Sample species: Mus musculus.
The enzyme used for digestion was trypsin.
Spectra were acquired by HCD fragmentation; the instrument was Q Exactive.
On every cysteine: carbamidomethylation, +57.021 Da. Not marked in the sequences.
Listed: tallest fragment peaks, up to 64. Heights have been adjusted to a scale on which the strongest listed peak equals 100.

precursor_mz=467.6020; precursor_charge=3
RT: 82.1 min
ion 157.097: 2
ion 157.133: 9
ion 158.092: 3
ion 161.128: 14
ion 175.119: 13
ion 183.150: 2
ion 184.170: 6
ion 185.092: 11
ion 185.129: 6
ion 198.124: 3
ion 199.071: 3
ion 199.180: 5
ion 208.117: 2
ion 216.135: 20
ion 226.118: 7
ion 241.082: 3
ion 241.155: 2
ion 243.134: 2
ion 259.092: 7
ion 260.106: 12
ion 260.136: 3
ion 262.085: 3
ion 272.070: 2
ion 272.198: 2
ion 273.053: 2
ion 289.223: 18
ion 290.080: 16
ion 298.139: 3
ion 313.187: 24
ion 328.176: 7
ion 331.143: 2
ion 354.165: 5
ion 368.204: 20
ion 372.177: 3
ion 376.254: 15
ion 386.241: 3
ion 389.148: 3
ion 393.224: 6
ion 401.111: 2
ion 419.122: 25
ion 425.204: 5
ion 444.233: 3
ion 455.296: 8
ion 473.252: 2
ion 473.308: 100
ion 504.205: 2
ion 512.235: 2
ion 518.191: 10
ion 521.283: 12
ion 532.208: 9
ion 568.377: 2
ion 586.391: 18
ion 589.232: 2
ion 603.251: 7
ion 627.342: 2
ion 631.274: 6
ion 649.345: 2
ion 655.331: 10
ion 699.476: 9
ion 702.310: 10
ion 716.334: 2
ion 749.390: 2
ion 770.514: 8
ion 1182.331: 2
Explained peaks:
mz,ion
289.223,y2 +K(me)K
376.254,y3 +S
473.308,y4 +P
586.391,y5 +I
699.476,y6 +I
770.514,y7 +A
260.106,b2 +VC
389.148,b3 +E
518.191,b4 +E
631.274,b5 +I
702.310,b6 +A
272.198,y2-17
455.296,y4-18
568.377,y5-18
157.097,internal PS-28
157.133,internal IA-28
185.092,internal PS
185.129,internal IA
241.082,internal EE-18
243.134,internal EI
259.092,internal EE
262.085,internal CE-28
272.070,internal CE-18
290.080,internal CE
354.165,internal EEI-18
372.177,internal EEI
401.111,internal CEE-18
419.122,internal CEE
532.208,internal CEEI
Proposed peptide: VCEEIAIIPSK(me)K, 0.55; alternatively VCEEIAIIPSKK(me), 0.35
The site of the modification is ambiguous.
From protein: Small ribosomal subunit protein eS17 (Rps17, P63276) | Position in protein: 34-45 | Measured neutral mass: 1399.784 Da